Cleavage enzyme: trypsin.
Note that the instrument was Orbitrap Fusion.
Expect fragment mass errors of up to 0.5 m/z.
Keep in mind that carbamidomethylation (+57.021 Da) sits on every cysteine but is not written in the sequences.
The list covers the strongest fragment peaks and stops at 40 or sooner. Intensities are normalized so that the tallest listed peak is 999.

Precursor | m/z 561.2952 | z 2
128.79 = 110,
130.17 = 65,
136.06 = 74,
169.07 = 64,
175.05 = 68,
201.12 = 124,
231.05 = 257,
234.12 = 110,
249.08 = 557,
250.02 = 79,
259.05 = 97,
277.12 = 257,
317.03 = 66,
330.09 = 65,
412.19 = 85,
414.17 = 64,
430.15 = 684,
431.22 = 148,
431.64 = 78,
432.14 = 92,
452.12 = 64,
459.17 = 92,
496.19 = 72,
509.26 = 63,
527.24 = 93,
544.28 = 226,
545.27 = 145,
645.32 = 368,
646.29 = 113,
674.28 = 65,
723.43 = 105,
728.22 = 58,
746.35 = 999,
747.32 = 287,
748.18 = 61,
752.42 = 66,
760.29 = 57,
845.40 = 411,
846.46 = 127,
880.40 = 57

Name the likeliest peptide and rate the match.
EFVTTNPVSK - 0.99

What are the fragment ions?
130.17	y1-NH3+
234.12	y2+
249.08	a2+
259.05	b2-H2O+
277.12	b2+
412.19	y4-H2O+
414.17	y8-H2O++
430.15	y4+
431.22	y4+ iso1
459.17	b4-H2O+
527.24	y5-NH3+
544.28	y5+
645.32	y6+
646.29	y6+ iso1
674.28	b6-H2O+
746.35	y7+
747.32	y7+ iso1
845.40	y8+
846.46	y8+ iso1